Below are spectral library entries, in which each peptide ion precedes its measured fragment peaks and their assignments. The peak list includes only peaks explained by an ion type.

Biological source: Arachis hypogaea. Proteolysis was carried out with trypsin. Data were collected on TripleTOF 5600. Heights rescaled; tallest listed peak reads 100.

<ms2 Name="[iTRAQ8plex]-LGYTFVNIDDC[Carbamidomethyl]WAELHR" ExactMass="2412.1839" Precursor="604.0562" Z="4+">
<m_z>110.074 133.042 159.094 175.121 305.215 312.176 390.302 418.291 425.269 475.317 554.299 610.391 625.346 638.376 721.404 739.428 794.394 811.434 868.488 886.494 971.443 1086.490 1201.496 1428.654</m_z>
<rel_int>23 11 33 36 24 9 11 57 31 100 12 27 37 30 23 18 9 11 12 14 12 21 20 10</rel_int>
<ion>"imm H" "imm C(cam)" "imm W" "y1" "cleaved tag" "y2" "a1" "b1" "y3" "b2" "y4" "a3" "y5" "b3" "b4-H2O" "b4" "y6-NH3" "y6" "b5-H2O" "b5" "y7" "y8" "y9" "y11"</ion>
</ms2>
Posterior probability: 99%

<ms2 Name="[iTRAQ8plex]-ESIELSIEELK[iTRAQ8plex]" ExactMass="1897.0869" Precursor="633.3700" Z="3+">
<m_z>305.213 312.155 330.170 434.257 451.321 503.281 521.290 564.411 606.375 616.354 693.441 735.427 763.404 822.492 876.515 945.511 963.530 1205.656</m_z>
<rel_int>16 10 7 26 100 10 37 29 9 10 13 10 68 32 20 52 9 11</rel_int>
<ion>"cleaved tag" "int SIE-H2O" "int SIE" "b1" "y1" "b2-H2O" "b2" "y2" "a3" "b3-H2O" "y3" "a4" "b4" "y4" "b5" "b6-H2O" "b6" "b8"</ion>
</ms2>
Posterior probability: 99%

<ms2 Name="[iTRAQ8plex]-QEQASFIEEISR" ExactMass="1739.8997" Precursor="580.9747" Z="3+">
<m_z>102.056 158.094 175.118 240.099 245.128 258.110 262.156 305.212 358.207 372.176 375.242 433.270 504.277 534.313 562.317 615.316 633.319 662.385 690.368 746.411 761.397 830.435 848.435 893.476 980.513 1051.534</m_z>
<rel_int>14 17 34 16 20 11 23 24 11 11 31 100 24 15 57 15 80 15 40 36 20 24 19 17 30 16</rel_int>
<ion>"imm E" "y1-NH3" "y1" "int EQ-H2O" "y2-NH3" "int EQ" "y2" "cleaved tag" "y3-NH3" "int IEE" "y3" "b1" "y4" "a2" "b2" "y5-H2O" "y5" "a3" "b3" "y6" "b4" "b5-H2O" "b5" "y7" "y8" "y9"</ion>
</ms2>
Posterior probability: 99%

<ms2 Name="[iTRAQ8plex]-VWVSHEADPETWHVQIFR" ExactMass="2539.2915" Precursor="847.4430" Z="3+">
<m_z>110.072 175.119 404.284 425.178 557.313 563.326 590.354 614.827 662.391 689.425 758.449 776.453 799.460 895.513 913.517</m_z>
<rel_int>100 62 100 16 17 27 36 18 38 28 29 34 25 18 16</rel_int>
<ion>"imm H" "y1" "b1" "int SHEA" "b7++" "y4" "b2" "b8++" "y5" "b3" "b4-H2O" "b4" "y6" "b5-H2O" "b5"</ion>
</ms2>
Posterior probability: 99%

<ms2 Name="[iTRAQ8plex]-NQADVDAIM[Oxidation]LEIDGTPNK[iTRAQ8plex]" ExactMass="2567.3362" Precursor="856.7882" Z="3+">
<m_z>305.212 390.169 419.256 451.314 547.321 565.358 618.358 662.416 733.390 763.470 802.466 820.475 832.443 929.478 935.500 947.463 1018.522 1030.568 1131.591 1278.621</m_z>
<rel_int>23 21 65 66 28 13 22 85 43 13 13 25 22 11 27 89 100 11 16 15</rel_int>
<ion>"cleaved tag" "int M[Oxidation]LE" "b1" "y1" "b2" "y2" "b3" "y3" "b4" "y4" "y5-H2O" "y5" "b5" "b6-H2O" "y6" "b6" "b7" "y7-H2O" "b8" "b9"</ion>
</ms2>
Posterior probability: 99%